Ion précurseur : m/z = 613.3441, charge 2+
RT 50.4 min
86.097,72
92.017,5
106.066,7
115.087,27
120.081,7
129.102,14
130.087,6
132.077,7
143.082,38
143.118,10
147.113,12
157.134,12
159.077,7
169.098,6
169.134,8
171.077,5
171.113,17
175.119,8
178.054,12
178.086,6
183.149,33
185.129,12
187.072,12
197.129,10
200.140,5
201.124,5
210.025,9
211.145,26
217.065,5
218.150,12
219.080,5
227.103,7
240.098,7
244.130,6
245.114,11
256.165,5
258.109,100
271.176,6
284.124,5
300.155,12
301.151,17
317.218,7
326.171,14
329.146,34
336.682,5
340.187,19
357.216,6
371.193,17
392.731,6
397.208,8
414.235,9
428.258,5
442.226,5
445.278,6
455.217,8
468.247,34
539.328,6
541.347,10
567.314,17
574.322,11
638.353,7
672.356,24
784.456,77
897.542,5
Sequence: AADALPIEQVAK
Certainty: 0.99
Mass error: +1.8 ppm
Explained intensity: 77%
Bond coverage: 9 of 11
Protein match: F420-dependent glucose-6-phosphate dehydrogenase (fgd, A0QQJ4)
Organism: Mycolicibacterium smegmatis
Precursor neutral mass: 1224.674 Da
Fragment ions: y1 (147.113), y2 (218.150), y3 (317.218), y4 (445.278), y5 (574.322), y7 (784.456), y7++ (392.731), y8 (897.542), b2 (143.082), b3 (258.109), b4 (329.146), b5 (442.226), y1-H2O (129.102), y1-NH3 (130.087), y2-H2O (200.140), y2-NH3 (201.124), b3-H2O (240.098), a2 (115.087), a4 (301.151), a5 (414.235), int VA-CO (143.118), int AL-CO (157.134), int AD-CO (159.077), int VA (171.113), int LP-CO (183.149), int AL (185.129), int AD (187.072), int LP (211.145), int DAL (300.155), int PIE (340.187), int IEQ (371.193), int DALP (397.208), int PIEQ (468.247), int PIEQV (567.314), int PIEQVA (638.353), imm L/I (86.097)

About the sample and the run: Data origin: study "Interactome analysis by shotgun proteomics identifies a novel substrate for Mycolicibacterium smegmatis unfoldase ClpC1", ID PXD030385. Species of origin: Mycolicibacterium smegmatis MC2 155. Recorded for this sample: strain: MC2155; treatment: anti-FLAG co-immunoprecipitation. Peptides were generated by digestion with trypsin. Acquired on Q Exactive.